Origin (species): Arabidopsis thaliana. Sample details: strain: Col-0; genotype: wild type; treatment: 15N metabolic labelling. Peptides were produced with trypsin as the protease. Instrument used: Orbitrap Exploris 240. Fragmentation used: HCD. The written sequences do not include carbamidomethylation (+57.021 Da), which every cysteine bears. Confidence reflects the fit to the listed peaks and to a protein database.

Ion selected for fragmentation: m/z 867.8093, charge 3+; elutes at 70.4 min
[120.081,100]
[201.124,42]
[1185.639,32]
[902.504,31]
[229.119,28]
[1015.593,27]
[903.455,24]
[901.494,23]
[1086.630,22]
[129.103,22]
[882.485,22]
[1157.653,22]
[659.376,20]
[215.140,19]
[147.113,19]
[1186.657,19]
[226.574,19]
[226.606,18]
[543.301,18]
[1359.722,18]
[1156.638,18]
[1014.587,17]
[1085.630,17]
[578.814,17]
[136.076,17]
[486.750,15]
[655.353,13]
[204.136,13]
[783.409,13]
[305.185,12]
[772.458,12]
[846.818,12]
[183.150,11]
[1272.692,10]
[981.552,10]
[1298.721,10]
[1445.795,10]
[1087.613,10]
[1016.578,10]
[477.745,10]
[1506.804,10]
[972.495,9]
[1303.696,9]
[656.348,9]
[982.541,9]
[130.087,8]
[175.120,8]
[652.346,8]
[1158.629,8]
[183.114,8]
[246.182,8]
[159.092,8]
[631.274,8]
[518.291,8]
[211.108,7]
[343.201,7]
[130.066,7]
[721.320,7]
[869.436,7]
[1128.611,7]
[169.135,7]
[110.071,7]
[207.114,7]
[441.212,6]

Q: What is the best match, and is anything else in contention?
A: ELANGRLAM[Oxidation]LAFLGFVVQHNVTGK (0.99)

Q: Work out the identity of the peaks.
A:
ion	m/z
immonium H	110.071
immonium F	120.081
y1-H2O	129.103
y1-NH3	130.087
y1	147.113
internal VT-H2O	183.114
internal VT	201.124
y2	204.136
a2	215.140
y3	305.185
b9-H2O++	477.745
b9++	486.750
y5	518.291
b10++	543.301
b11++	578.814
b12++	652.346
y6	655.353
y7	783.409
y8	882.485
b17-NH3++	901.494
b9	972.495
y9	981.552
y20++	1087.613
y10	1128.611
y11	1185.639
y12	1298.721
b12	1303.696
y13	1445.795

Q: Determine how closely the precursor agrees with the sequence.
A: theoretical_mz=867.8038; error=+6.3 ppm.

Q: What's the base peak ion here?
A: Peak m/z 120.081 -> immonium F: the immonium ion of phenylalanine.

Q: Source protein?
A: Chlorophyll a-b binding protein 4, chloroplastic (LHCA4, P27521), residues 205 to 228 (other genes whose proteins hold it: 1).

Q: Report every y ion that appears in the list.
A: y1, y2, y3, y5, y6, y7, y8, y9, y10, y11, y12, y13 and y20.